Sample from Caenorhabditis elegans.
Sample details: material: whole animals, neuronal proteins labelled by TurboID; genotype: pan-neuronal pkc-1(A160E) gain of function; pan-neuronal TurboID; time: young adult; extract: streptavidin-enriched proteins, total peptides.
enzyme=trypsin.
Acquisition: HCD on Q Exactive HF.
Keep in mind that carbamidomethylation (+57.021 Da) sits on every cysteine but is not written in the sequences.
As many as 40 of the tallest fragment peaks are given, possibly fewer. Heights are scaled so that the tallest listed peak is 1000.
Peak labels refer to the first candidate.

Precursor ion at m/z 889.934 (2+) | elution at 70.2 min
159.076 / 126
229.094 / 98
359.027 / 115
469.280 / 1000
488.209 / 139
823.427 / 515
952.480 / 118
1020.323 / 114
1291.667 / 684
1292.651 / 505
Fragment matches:
* 159.076 = b2
* 229.094 = internal NN
* 469.280 = y4
* 488.209 = b5
* 823.427 = y8
* 952.480 = y9
* 1291.667 = y12
ID: SANNTPELEPGAEPPQK
Estimated probability: 90%
Modified residues: none; Formula: C75H119N21O29; Cleavages seen: 5 of 16; Residues the ladder does not order: S1-A2, N3-T5, P6-L8, P10-E13, P14-K17